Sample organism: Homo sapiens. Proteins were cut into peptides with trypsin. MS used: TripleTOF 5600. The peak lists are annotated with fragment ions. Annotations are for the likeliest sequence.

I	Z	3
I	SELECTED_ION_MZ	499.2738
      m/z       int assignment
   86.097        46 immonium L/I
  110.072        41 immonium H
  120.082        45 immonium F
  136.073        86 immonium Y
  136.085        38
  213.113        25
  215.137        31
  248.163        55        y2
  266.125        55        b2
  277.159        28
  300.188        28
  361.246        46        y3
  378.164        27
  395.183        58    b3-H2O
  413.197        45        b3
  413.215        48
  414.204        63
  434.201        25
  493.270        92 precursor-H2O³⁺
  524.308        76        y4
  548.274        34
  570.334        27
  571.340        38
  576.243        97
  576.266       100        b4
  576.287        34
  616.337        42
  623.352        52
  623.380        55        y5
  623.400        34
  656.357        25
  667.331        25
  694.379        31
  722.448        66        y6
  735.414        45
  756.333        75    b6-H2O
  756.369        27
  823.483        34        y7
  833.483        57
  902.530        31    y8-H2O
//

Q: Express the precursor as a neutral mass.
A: 1494.800 Da, from (m/z − 1.00728) × 3.

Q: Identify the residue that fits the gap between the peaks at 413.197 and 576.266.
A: Delta = 163.069; match: tyrosine (Y) (residue mass 163.063).

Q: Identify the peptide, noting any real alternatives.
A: HQFYPTVVYLTK
Estimated confidence: 90%

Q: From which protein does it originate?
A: E3 ubiquitin-protein ligase synoviolin (SYVN1, Q86TM6), residues 27 to 38.